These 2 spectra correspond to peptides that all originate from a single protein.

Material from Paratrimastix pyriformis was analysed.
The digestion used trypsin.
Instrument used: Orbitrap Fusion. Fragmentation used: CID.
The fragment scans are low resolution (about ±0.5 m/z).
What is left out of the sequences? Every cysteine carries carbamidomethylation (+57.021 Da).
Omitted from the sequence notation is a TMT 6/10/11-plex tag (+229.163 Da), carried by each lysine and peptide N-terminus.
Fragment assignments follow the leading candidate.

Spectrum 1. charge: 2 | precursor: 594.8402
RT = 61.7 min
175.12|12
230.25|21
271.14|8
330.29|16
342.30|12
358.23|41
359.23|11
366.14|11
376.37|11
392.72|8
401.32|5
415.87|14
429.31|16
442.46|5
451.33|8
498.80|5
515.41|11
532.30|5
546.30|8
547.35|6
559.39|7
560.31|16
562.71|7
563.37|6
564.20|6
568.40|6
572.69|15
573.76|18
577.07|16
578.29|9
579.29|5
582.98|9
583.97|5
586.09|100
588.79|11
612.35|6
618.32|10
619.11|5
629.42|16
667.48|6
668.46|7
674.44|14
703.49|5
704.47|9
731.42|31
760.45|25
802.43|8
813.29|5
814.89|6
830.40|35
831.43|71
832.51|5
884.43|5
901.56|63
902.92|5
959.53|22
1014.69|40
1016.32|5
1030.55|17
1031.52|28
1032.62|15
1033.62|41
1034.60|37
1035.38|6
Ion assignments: y1 (175.12), y5 (515.41), y6 (629.42), y7 (760.45), y8 (831.43), b1 (358.23), b2 (429.31), b3 (560.31), b4 (674.44), b5 (731.42), b6 (830.40), b7 (901.56), b8 (1014.69), y2-17 (271.14), y3-17 (342.30), y6-17 (612.35), b7-17 (884.43), a1 (330.29), a2 (401.32), a3 (532.30), a5 (703.49), parent-18^2 (586.09), y8 13C (832.51)
Peptide call: QAMNGVAIR - almost certain

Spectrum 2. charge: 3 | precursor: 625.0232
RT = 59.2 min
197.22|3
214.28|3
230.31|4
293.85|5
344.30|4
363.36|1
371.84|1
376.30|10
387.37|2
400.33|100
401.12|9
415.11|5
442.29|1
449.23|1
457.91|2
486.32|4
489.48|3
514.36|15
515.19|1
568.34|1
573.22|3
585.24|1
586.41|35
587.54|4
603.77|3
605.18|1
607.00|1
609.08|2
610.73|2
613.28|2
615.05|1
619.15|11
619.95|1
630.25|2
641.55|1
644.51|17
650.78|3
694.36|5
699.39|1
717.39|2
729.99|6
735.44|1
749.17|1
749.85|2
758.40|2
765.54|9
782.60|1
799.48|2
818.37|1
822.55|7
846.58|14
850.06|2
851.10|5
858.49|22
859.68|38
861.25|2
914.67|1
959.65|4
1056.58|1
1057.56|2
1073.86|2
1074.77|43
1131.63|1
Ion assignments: y1 (376.30), y2 (489.48), y3 (586.41), y3^2 (293.85), y5 (799.48), y5^2 (400.33), y7^2 (514.36), y10^2 (650.78), y11^2 (694.36), y12^2 (729.99), y13^2 (765.54), b1 (344.30), b3 (486.32), b4 (573.22), b6 (717.39), b7 (846.58), b8 (959.65), b9 (1074.77), b11^2 (644.51), parent-18^3 (619.15), y3 13C (587.54)
Peptide call: NAASGSEIDGRPIK - almost certain

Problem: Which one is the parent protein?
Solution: Nucleolin S homeolog (PAPYR_8034, A0ABQ8UBH7).

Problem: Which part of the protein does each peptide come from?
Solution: NAASGSEIDGRPIK (226-239), QAMNGVAIR (515-523).

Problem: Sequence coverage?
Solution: Of 562 residues, they cover 23 (4%).